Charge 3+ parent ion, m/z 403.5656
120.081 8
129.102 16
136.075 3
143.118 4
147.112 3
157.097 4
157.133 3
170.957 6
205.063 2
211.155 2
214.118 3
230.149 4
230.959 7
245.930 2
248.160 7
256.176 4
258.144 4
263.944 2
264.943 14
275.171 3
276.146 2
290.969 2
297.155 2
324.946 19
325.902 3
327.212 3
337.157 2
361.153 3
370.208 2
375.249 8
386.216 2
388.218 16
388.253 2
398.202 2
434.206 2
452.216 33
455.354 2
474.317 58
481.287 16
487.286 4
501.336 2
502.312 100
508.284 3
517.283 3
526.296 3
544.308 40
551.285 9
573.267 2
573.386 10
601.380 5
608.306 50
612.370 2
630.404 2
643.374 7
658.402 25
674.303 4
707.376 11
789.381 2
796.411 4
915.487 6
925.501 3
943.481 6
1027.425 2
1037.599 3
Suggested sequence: RVFVVGVGM(ox)TK
Reliability: 0.99
Close rivals: none found
Elemental formula: C54H93N15O14S
Theoretical neutral mass: 1207.6747 Da
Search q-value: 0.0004
From protein: Sterol carrier protein 2 (SCP2, P22307)
Residues: 13-23
Taxon: Homo sapiens
Measured neutral mass: 1207.675 Da
Fragment matches: 147.112 -> y1 +K, 248.160 -> y2 +T, 452.216 -> y4 +GM(ox), 551.285 -> y5 +V, 276.146 -> y5(2+), 608.306 -> y6 +G, 707.376 -> y7 +V, 256.176 -> b2 +RV, 502.312 -> b4 +FV, 601.380 -> b5 +V, 658.402 -> b6 +G, 129.102 -> y1-H2O, 230.149 -> y2-H2O, 388.218 -> y4-CH4SO, 434.206 -> y4-H2O, 487.286 -> y5-CH4SO, 544.308 -> y6-CH4SO, 643.374 -> y7-CH4SO, 120.081 -> b2-NH3(2+), 386.216 -> b3-NH3, 375.249 -> a3, 474.317 -> a4, 573.386 -> a5, 630.404 -> a6, 157.097 -> internal-VG, 205.063 -> internal-GM(ox), 214.118 -> internal-GVG, 361.153 -> internal-GVGM(ox)

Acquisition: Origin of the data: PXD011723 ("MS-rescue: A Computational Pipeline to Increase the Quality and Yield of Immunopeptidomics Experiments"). This one is from Homo sapiens. Immunopeptidomics of the Jurkat T-cell leukemia line, in which HLA class I peptides were isolated after cell lysis with different detergents at concentrations above or below their critical micelle concentration. The data serve to test a computational pipeline that refines peptide-spectrum assignment using the HLA allele binding specificities of the cell line. A protease was not used on the sample before the peptides were measured. Run on Orbitrap Fusion Lumos.